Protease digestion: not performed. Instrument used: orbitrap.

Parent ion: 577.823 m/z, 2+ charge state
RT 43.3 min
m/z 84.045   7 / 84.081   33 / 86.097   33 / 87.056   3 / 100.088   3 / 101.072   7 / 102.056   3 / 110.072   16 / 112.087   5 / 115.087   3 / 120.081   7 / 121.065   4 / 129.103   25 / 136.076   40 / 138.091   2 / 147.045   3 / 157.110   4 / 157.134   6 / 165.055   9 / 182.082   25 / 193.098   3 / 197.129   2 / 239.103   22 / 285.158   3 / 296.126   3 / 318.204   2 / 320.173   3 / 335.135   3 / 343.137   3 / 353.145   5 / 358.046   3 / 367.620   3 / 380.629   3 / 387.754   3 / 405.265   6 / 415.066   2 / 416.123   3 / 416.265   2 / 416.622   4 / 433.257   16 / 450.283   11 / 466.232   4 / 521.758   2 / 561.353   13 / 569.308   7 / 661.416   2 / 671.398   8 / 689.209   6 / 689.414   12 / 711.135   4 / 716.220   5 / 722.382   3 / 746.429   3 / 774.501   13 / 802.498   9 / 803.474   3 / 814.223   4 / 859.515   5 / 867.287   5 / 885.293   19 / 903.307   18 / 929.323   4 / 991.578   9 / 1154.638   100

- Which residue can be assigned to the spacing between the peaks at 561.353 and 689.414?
  Difference 128.061, in line with glutamine (Q) (residue mass 128.059).

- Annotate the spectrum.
  parent (1154.638) | Imm-Y (136.076) | Imm-K-NH3 (84.081) | Imm-L/I (86.097) | y1 (182.082) | y2 (239.103) | b3 (433.257) | b4 (561.353) | a6 (774.501) | b5 (689.414) | b6 (802.498) | b5-H2O (671.398) | Imm-Q-NH3 (84.045) | parent-NH3++ (569.308) | Imm-Q (101.072) | a3 (405.265) | y4 (353.145) | b7 (859.515) | Imm-R-NH3 (112.087) | y5 (466.232) | y3 (296.126) | b2 (320.173) | y4-H2O (335.135) | y7 (722.382) | internal LGGG (285.158) | a5 (661.416)

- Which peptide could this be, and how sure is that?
  RYIKQLGGGY
Conf.: secure